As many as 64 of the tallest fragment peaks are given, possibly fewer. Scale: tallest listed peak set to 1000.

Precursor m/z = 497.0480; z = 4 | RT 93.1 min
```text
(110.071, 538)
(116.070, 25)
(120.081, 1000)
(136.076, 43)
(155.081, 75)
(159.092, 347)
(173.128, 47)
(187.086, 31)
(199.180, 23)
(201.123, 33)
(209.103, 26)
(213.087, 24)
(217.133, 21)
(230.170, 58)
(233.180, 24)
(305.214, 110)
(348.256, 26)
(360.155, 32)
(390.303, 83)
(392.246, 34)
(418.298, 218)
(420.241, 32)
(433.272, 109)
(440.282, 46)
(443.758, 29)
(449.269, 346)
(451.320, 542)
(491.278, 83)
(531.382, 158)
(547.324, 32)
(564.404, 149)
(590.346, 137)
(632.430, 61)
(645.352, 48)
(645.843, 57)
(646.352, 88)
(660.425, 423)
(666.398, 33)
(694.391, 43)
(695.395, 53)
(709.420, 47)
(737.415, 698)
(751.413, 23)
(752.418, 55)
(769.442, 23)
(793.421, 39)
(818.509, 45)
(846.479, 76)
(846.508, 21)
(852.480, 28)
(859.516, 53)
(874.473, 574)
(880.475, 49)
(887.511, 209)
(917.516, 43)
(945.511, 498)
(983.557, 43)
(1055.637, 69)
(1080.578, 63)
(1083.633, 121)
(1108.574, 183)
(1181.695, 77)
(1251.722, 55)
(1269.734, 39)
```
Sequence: [+304.2071]-ADVFHAYLSLLK[+304.2071]
P(correct): 0.98
Alternative assignments: none close
Molecular formula: C82[13C]14H151N17[15N]4O23 | Theoretical neutral mass: 1984.1643 Da | Intensity explained: 59% | Backbone bonds with an ion: 8 of 11 | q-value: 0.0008 | Taxon: Rattus norvegicus | Observed mass: 1984.163 Da | Residues the ladder does not order: A1-D2, L8-L10
What each peak is: {"120.081": "immonium F", "737.415": "b4", "874.473": "b5", "451.320": "y1", "110.071": "immonium H", "945.511": "b6", "1108.574": "b7", "564.404": "y2", "590.346": "b3", "305.214": "intact tag", "491.278": "b2", "846.479": "a5", "1080.578": "a7", "645.843": "b9-H2O 2+", "173.128": "internal LS-CO", "709.420": "a4", "917.516": "a6", "136.076": "immonium Y", "201.123": "internal LS", "348.256": "a1", "209.103": "internal HA"}

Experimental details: The sample under study is from Rattus norvegicus. Recorded for this sample: material: hippocampus; time: young adult (8 weeks old at start); tmt mix: ethanol gavage and water gavage rats; fraction: 24. The proteins were cleaved with trypsin. For these measurements the instrument was Q Exactive HF.